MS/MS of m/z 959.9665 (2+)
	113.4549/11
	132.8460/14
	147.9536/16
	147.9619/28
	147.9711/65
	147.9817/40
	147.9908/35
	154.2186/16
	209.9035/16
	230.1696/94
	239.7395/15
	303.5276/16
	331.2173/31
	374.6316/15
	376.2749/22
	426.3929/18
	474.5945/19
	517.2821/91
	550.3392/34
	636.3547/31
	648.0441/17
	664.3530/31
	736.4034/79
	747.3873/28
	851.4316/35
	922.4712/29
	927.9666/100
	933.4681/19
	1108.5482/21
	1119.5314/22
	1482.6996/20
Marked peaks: 230.1696 [intact tag] | 331.2173 [b1] | 376.2749 [y1] | 517.2821 [b3] | 550.3392 [y3] | 636.3547 [a4] | 664.3530 [b4] | 736.4034 [y5] | 747.3873 [b5-CH4SO] | 851.4316 [y6] | 922.4712 [y7] | 927.9666 [p-CH4SO 2+] | 933.4681 [b6-CH4SO] | 1108.5482 [y8] | 1119.5314 [b8-CH4SO]
Likeliest peptide: [TMT6plex]-TADFM[Oxidation]WADGESSK[TMT6plex] (0.99)
Modified residues: a TMT 6/10/11-plex tag on the N-terminus, oxidation on M5 and a TMT 6/10/11-plex tag on K13
Theoretical neutral mass: 1917.9184 Da
Precursor error: +0.0 ppm
Intensity explained: 65%
Bond coverage: 9 of 12
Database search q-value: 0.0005

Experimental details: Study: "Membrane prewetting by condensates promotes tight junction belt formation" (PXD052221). The biological source of the sample is Canis lupus familiaris. The sample: strain: MDCK-II. The digest was prepared with trypsin. Acquired on Orbitrap Fusion Lumos.